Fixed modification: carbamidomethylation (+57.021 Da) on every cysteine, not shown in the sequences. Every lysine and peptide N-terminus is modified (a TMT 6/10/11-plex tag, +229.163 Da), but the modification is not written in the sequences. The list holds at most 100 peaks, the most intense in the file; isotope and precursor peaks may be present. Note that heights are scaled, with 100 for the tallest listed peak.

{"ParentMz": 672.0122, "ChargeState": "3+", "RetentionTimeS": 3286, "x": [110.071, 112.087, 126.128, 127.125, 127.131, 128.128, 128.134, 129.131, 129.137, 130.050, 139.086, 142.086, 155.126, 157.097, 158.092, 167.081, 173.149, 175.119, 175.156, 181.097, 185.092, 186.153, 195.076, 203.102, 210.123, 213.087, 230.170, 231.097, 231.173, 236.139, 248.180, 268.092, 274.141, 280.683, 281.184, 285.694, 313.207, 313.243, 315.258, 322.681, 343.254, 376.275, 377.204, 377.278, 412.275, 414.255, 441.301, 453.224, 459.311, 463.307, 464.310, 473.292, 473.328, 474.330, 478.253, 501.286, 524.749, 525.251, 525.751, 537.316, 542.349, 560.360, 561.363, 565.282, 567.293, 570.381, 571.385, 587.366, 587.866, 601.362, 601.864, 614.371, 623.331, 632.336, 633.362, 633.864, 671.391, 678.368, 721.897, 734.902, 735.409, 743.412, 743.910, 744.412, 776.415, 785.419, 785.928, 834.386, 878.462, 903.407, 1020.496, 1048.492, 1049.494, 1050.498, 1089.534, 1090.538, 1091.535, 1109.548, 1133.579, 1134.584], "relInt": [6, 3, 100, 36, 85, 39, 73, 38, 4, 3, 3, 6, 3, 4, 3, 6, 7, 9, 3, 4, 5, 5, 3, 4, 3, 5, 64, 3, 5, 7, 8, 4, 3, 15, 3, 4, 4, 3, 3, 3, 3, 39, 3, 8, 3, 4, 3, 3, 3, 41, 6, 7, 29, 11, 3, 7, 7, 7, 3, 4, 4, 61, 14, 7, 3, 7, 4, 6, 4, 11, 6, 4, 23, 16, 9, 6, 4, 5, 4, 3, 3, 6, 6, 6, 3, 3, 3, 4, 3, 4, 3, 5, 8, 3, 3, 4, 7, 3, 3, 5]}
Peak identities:
112.087,imm(R-NH3)
126.128,reporter ion
127.125,reporter ion
127.131,reporter ion
128.128,reporter ion
128.134,reporter ion
129.131,reporter ion
129.137,reporter ion
230.170,intact tag
231.173,intact tag isotope
280.683,y3++
281.184,y3++ isotope
376.275,y1
377.204,b1
377.278,y1 isotope
473.328,y2
474.330,y2 isotope
542.349,y3-H2O
560.360,y3
561.363,y3 isotope
Plausible peptides:
#1 M(+15.99)RQIASNSPGS(+79.97)SPK 80%
#2 M(+15.99)RQIASNS(+79.97)PGSSPK 5%
Protein match: Protein TANC1 (TANC1, Q9C0D5); Protein's organism: Homo sapiens; Precursor neutral mass: 2013.015 Da

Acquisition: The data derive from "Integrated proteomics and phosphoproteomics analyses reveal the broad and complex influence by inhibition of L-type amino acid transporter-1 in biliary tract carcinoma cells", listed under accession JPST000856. Sample: Homo sapiens. Digest: trypsin. Measured on Q Exactive.